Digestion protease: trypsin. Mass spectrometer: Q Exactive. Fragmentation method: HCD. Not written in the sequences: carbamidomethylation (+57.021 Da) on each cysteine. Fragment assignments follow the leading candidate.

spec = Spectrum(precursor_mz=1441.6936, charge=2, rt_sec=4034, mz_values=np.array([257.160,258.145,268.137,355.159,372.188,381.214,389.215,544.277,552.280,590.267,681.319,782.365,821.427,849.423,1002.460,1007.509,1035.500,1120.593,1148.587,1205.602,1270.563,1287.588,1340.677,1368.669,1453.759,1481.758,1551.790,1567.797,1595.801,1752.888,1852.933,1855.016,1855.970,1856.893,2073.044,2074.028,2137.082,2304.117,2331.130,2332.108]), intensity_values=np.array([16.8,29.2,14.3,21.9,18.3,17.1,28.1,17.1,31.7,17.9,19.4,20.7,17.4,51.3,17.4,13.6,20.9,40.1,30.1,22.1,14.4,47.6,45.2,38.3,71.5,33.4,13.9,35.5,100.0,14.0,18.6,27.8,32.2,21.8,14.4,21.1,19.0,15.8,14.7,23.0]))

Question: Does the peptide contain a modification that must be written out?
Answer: The answer is yes: cyclisation to pyroglutamate on the N-terminus.

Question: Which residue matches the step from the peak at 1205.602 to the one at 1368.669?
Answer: With a residue mass of 163.063, tyrosine (Y) matches the gap of 163.067.

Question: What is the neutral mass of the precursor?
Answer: It comes to 2881.373 Da, via (m/z − 1.00728) × 2.

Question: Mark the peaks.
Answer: 389.215 = y3 | 552.280 = y4 | 681.319 = y5 | 782.365 = y6 | 1002.460 = y8 | 1287.588 = y11 | 268.137 = b2 | 849.423 = b8 | 1035.500 = b9 | 1148.587 = b10 | 1205.602 = b11 | 1368.669 = b12 | 1481.758 = b13 | 1595.801 = b14 | 2331.130 = b21 | 257.160 = y2-H2O | 258.145 = y2-NH3 | 372.188 = y3-NH3 | 1270.563 = y11-NH3 | 590.267 = b6-NH3 | 821.427 = a8 | 1007.509 = a9 | 1120.593 = a10 | 1340.677 = a12 | 1453.759 = a13 | 1567.797 = a14

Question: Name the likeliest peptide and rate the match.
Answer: (pyro)-QRPGQGLEWIGYINPSTGYTEYNQK - 99%

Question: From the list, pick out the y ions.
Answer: y3, y4, y5, y6, y8 and y11.